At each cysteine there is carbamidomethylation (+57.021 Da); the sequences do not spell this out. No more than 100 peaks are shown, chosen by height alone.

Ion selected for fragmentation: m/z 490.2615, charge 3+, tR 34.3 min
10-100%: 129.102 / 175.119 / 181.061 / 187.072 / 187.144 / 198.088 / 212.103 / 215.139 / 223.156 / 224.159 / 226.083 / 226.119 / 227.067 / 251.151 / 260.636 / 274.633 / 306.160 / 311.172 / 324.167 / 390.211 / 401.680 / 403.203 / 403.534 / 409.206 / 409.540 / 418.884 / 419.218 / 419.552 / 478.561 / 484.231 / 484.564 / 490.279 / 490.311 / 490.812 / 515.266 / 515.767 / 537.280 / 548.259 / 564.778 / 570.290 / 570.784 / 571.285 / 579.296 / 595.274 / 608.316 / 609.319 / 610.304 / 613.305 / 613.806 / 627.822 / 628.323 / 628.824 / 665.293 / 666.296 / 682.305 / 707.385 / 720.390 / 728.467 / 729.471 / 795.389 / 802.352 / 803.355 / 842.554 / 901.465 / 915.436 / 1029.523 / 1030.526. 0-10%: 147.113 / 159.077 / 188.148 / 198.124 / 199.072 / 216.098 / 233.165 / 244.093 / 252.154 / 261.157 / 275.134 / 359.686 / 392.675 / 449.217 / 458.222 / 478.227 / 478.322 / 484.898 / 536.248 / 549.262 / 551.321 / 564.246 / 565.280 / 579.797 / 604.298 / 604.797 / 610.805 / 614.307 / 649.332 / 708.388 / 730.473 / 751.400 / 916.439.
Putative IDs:
1. TLPQGAGHVAFSQR (confidence 99%)
Modified residues: none
Precursor error: +3.0 ppm
Precursor neutral mass: 1467.763 Da
Stretches of unproven order: T1-L2, G5-A6, G7-H8, S12-Q13
Explained peaks: a2 (187.144) | y12(2+) (627.822) | y12(2+) isotope (628.323) | y5 (608.316) | y12(3+) (418.884) | y12(3+) isotope (419.218) | y11-17(2+) (570.784) | y10(2+) (515.266) | int. PQGAGH (548.259) | y10 (1029.523) | y6 (707.385) | y4 (537.280) | y12(2+) 2nd isotope (628.824) | y11-17(2+) isotope (571.285) | b2 (215.139) | y10(2+) isotope (515.767) | y5 isotope (609.319) | y12(3+) 2nd isotope (419.552) | y10 isotope (1030.526) | y11-18(2+) (570.290) | y1 (175.119) | y8 (901.465) | y11(2+) (579.296) | y3 (390.211) | a2 isotope (188.148) | y6 isotope (708.388) | y11(2+) isotope (579.797) | int. PQGAGH isotope (549.262)
Probably mixed in: QDPNVLHTEEMR (3+), giving b2 (244.093) | y2 (306.160) | y4 (564.246) | y5 (665.293) | y6 (802.352) | y7 (915.436)

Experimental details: The sample originates from Cricetulus griseus. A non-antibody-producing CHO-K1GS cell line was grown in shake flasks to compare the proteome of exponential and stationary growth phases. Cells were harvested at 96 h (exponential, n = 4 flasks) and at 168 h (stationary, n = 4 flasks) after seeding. Sample details: strain: CHO-K1GS (non-antibody producing); material: cell pellet; medium: CD FortiCHO with 4 mM L-glutamine; treatment: cycloheximide before harvest; dose: 100 µg/ml for 5 min; time: 96 h (exponential phase). The proteins underwent trypsin digestion. Instrument = Orbitrap Eclipse; fragmentation = HCD.